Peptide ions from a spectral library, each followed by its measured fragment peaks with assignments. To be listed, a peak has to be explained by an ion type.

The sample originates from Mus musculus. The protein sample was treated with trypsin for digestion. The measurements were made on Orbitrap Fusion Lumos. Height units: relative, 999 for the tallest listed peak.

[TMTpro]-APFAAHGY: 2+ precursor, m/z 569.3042
ion at 110.071, 999 Imm-H
ion at 120.081, 73 Imm-F
ion at 136.076, 123 Imm-Y
ion at 167.093, 32 int. HG-CO
ion at 181.108, 46 int. AH-CO
ion at 195.087, 136 int. HG
ion at 209.103, 86 int. AH
ion at 217.133, 36 int. PF-CO
ion at 245.128, 48 int. PF
ion at 305.214, 238 intact tag
ion at 316.166, 96 int. PFA
ion at 348.257, 116 a1
ion at 376.162, 230 y3
ion at 376.251, 733 b1
ion at 387.203, 55 int. PFAA
ion at 447.199, 26 y4
ion at 473.304, 30 b2
ion at 524.261, 30 int. PFAAH
ion at 592.378, 83 a3
ion at 620.373, 383 b3
ion at 663.415, 98 a4
ion at 691.410, 493 b4
ion at 734.452, 63 a5
ion at 762.358, 57 y7
ion at 762.447, 377 b5
Estimated confidence: probable, 90%

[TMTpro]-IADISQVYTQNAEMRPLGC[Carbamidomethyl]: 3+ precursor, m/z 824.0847
ion at 136.075, 215 Imm-Y
ion at 179.048, 61 y1
ion at 183.112, 42 int. IS-H2O
ion at 183.149, 78 int. PL-CO
ion at 186.087, 36 int. NA
ion at 201.123, 38 int. IS
ion at 211.144, 71 int. PL
ion at 216.097, 78 int. SQ
ion at 230.113, 48 int. TQ
ion at 236.069, 81 y2
ion at 268.165, 43 int. PLG
ion at 288.148, 26 int. MR
ion at 305.214, 112 intact tag
ion at 390.303, 67 a1
ion at 418.298, 207 b1
ion at 446.206, 150 y4
ion at 489.335, 125 b2
ion at 585.279, 72 y5-NH3
ion at 602.307, 98 y5
ion at 604.362, 999 b3
ion at 717.446, 329 b4
ion at 733.347, 232 y6
ion at 786.467, 326 b5-H2O
ion at 804.478, 162 b5
ion at 844.379, 23 y7-H2O
ion at 862.389, 122 y7
ion at 904.542, 61 a6
ion at 914.525, 145 b6-H2O
ion at 932.536, 320 b6
ion at 933.426, 174 y8
ion at 1030.444, 63 y9-NH3
ion at 1031.604, 124 b7
ion at 1047.469, 234 y9
ion at 1158.503, 90 y10-NH3
ion at 1175.529, 111 y10
ion at 1276.575, 214 y11
ion at 1422.620, 58 y12-NH3
ion at 1439.638, 167 y12
Estimated confidence: confident, 99%

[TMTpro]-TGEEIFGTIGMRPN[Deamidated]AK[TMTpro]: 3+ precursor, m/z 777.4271
ion at 120.081, 465 Imm-F
ion at 305.214, 976 intact tag
ion at 316.113, 106 int. GEE
ion at 406.262, 424 b1
ion at 451.320, 992 y1
ion at 522.357, 999 y2
ion at 592.326, 146 b3
ion at 637.385, 107 y3
ion at 693.374, 105 a4
ion at 721.368, 780 b4
ion at 734.436, 342 y4
ion at 834.452, 398 b5
ion at 981.523, 91 b6
ion at 982.526, 112 b6 M+1
ion at 1038.542, 117 b7
ion at 1349.745, 144 y10
ion at 1496.820, 415 y11
ion at 1808.913, 589 b14
ion at 2330.270, 437 p
Estimated confidence: confident, 99%

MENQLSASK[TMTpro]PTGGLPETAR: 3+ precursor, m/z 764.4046
ion at 158.092, 93 y1-NH3
ion at 175.119, 444 y1
ion at 233.095, 117 a2
ion at 261.090, 182 b2
ion at 305.214, 781 intact tag
ion at 347.203, 70 y3
ion at 356.192, 66 int. NQL
ion at 375.134, 106 b3
ion at 503.193, 79 b4
ion at 556.271, 141 y5-NH3
ion at 573.299, 173 y5
ion at 678.411, 105 int. SASK[TMTpro]
ion at 715.918, 79 y11^2
ion at 759.433, 135 y12^2
ion at 800.427, 119 y8
ion at 838.467, 191 y14^2
ion at 901.476, 150 y9
ion at 981.494, 78 y10-NH3
ion at 998.525, 999 y10
Estimated confidence: confident, 99%

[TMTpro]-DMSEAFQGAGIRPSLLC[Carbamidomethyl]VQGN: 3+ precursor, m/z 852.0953
ion at 120.080, 604 Imm-F
ion at 173.055, 206 y2-NH3
ion at 186.087, 128 int. GAG
ion at 300.130, 313 y3-H2O
ion at 301.114, 108 y3-NH3
ion at 305.214, 328 intact tag
ion at 318.140, 96 y3
ion at 420.241, 356 b1
ion at 551.281, 195 b2
ion at 620.303, 104 b3-H2O
ion at 638.312, 168 b3
ion at 767.355, 616 b4
ion at 838.391, 999 b5
ion at 985.459, 246 b6
ion at 1567.782, 202 b12
ion at 1751.867, 159 b14
ion at 1836.955, 419 a15
ion at 1864.949, 330 b15
ion at 1950.039, 208 a16
ion at 1978.036, 461 b16
ion at 2110.072, 342 a17
ion at 2138.062, 354 b17
Estimated confidence: confident, 99%